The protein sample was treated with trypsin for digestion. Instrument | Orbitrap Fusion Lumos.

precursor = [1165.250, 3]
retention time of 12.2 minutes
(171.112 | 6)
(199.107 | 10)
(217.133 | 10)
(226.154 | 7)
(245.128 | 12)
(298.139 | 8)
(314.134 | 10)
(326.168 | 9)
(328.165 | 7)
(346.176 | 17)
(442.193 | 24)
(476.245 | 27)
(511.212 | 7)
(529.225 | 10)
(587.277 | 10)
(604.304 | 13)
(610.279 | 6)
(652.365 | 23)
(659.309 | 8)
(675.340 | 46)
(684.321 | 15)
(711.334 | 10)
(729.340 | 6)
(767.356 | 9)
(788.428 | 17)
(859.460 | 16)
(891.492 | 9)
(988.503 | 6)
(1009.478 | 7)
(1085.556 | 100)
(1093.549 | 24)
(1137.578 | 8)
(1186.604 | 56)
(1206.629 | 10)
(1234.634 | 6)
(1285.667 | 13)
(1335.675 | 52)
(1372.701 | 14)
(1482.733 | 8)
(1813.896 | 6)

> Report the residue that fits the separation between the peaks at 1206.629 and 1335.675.
A difference of 129.046 is observed; it matches glutamate (E), residue mass 129.043.

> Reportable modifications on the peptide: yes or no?
Negative.

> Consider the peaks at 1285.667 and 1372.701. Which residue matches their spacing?
Between the peaks lies a gap of 87.034, matching serine (S), for which the residue mass is 87.032.

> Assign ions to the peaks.
| m/z | ion |
|---|---|
| 476.245 | y5 |
| 604.304 | y6 |
| 675.340 | y7 |
| 788.428 | y8 |
| 859.460 | y9 |
| 988.503 | y10 |
| 1085.556 | y11 |
| 1186.604 | y12 |
| 1285.667 | y13 |
| 1372.701 | y14 |
| 1813.896 | y18 |
| 199.107 | b2 |
| 652.365 | b6 |
| 891.492 | b9 |
| 1093.549 | b11 |
| 1206.629 | b12 |
| 1335.675 | b13 |
| 587.277 | y6-NH3 |
| 171.112 | a2 |
| 217.133 | int. PF-CO |
| 226.154 | int. PK |
| 245.128 | int. PF |
| 298.139 | int. EPA |
| 314.134 | int. PTD |
| 326.168 | int. PVE |
| 328.165 | int. PFT-H2O |
| 346.176 | int. PFT |
| 442.193 | int. PTDQ |
| 529.225 | int. PTDQS |

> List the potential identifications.
TPKPVEPAASDLEPFTPTDQSVTPEAIAQGGQSK [confident, 99%]

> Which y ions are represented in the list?
y5, y6, y7, y8, y9, y10, y11, y12, y13, y14 and y18.